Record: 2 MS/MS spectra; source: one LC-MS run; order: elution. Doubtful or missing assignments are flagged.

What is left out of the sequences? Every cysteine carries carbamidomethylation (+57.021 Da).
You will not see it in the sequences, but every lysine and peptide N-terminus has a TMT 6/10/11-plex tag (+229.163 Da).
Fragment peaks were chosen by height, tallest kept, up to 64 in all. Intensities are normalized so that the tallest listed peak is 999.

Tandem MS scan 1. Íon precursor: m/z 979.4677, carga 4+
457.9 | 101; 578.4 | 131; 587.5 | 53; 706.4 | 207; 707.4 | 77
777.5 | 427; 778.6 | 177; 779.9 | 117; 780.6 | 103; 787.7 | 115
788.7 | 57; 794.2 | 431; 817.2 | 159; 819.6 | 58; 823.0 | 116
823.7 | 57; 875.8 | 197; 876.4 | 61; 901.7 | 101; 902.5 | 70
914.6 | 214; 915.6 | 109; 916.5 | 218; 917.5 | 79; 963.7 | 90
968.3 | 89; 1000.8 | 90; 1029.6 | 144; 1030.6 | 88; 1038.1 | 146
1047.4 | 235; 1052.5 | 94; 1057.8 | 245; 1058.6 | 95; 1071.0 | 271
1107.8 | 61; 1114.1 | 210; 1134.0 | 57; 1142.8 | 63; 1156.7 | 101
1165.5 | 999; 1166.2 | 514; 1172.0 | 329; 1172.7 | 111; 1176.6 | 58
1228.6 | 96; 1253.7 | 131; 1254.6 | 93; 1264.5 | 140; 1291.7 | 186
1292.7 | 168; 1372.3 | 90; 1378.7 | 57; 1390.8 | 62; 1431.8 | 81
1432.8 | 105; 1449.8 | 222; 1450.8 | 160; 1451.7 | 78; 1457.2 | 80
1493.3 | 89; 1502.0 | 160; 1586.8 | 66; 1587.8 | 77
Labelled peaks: {"578.4": "y3", "706.4": "y4", "777.5": "y5", "914.6": "y6", "457.9": "y6^2", "587.5": "y9^2", "787.7": "y13^2", "901.7": "y15^2", "1052.5": "y18^2", "1165.5": "y20^2", "823.0": "y21^3", "875.8": "y23^3", "1000.8": "y26^3", "916.5": "b6", "1029.6": "b7", "1176.6": "b8", "1291.7": "b9", "1378.7": "b10", "1449.8": "b11", "1586.8": "b12", "794.2": "b12^2", "1057.8": "b17^2", "1114.1": "b18^2", "1172.0": "b19^2", "1228.6": "b20^2", "1431.8": "b11-18", "707.4": "y4 M+1", "778.6": "y5 M+1", "915.6": "y6 M+1", "917.5": "b6 M+1", "1030.6": "b7 M+1", "1292.7": "b9 M+1", "1450.8": "b11 M+1", "1587.8": "b12 M+1"}
What it could be:
* LAEEEDLFDSAHPEEGDLDLASESTAHAQS[Formyl]SK (prob. 0.50)
* LAEEEDLFDSAHPEEGDLDLASESTAHAQSS[Formyl]K (prob. 0.40)

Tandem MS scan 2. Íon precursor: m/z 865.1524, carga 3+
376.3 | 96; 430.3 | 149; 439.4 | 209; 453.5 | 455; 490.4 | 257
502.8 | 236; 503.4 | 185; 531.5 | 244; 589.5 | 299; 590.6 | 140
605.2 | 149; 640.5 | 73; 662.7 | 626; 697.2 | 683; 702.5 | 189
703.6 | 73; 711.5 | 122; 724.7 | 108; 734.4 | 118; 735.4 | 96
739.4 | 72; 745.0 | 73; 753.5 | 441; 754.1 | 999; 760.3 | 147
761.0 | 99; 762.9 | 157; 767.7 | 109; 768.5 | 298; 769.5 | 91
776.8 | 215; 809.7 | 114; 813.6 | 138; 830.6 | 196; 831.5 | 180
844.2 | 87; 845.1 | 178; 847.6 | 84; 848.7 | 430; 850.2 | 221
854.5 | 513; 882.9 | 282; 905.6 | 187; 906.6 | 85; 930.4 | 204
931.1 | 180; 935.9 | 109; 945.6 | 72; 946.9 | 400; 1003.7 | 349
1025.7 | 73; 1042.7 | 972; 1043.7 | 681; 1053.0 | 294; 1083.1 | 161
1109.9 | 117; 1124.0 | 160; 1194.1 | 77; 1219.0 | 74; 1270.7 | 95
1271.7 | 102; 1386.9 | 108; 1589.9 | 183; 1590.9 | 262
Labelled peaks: {"376.3": "y1", "490.4": "y2", "589.5": "y3", "702.5": "y4", "830.6": "y5", "945.6": "y6", "1042.7": "y7", "1270.7": "y9", "1589.9": "y12", "845.1": "y13^2", "1083.1": "y18^2", "430.3": "b2", "640.5": "b4", "711.5": "b5", "768.5": "b6", "905.6": "b7", "453.5": "b7^2", "502.8": "b8^2", "531.5": "b9^2", "605.2": "b10^2", "662.7": "b11^2", "776.8": "b13^2", "882.9": "b15^2", "946.9": "b16^2", "1053.0": "b18^2", "1109.9": "b19^2", "813.6": "y5-17", "590.6": "y3 M+1", "703.6": "y4 M+1", "769.5": "b6 M+1", "906.6": "b7 M+1", "1043.7": "y7 M+1"}
What it could be:
* TVPLAGHVGFDS[Formyl]LPDQLVNK (prob. 0.90)
Theoretical neutral mass: 2592.4317 Da | Matched intensity: 53% | Order not fixed by the main ion series: T1-V2, P3-L4, S12-L13

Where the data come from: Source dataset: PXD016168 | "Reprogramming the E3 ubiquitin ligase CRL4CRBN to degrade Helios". The biological material was derived from Homo sapiens. Sample details: run type: fraction series; strain: Jurkat; material: cells; health: T-cell acute lymphoblastic leukemia cell line; time: 4 hours; tmt channels: vehicle (DMSO) x3, ALV1 1 µM, ALV2 1 µM; fraction: 14. Digestion: trypsin. Fragmentation was carried out by CID, with Orbitrap Fusion Lumos as the instrument. Fragment masses are of low resolution, good to about 0.5 m/z.